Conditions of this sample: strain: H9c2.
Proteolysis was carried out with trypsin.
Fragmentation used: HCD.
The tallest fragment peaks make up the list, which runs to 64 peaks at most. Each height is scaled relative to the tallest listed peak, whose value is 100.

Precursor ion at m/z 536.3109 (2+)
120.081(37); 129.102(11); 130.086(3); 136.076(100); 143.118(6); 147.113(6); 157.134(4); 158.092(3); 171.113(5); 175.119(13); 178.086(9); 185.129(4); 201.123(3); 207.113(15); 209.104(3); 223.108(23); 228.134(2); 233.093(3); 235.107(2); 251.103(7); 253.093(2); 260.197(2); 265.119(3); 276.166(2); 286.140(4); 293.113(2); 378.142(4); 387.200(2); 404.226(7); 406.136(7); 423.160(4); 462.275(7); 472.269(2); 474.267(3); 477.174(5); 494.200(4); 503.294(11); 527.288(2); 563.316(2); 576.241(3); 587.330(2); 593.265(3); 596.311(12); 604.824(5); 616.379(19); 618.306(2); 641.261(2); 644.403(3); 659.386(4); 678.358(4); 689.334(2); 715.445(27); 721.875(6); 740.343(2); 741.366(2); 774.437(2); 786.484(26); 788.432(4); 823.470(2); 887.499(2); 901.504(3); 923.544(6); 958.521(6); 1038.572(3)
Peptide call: LGDAAAELAIK
Match probability: 90%
PTMs: none
Explained intensity: 22%
Measured neutral mass: 1070.607 Da
Order not fixed by the main ion series: A6-L8
Fragment annotation: 715.445 -> y7; 786.484 -> y8; 129.102 -> y1-H2O; 147.113 -> y1; 143.118 -> a2; 958.521 -> y10; 171.113 -> b2; 286.140 -> b3; 130.086 -> y1-NH3; 901.504 -> y9; 644.403 -> y6; 741.366 -> b8; 260.197 -> y2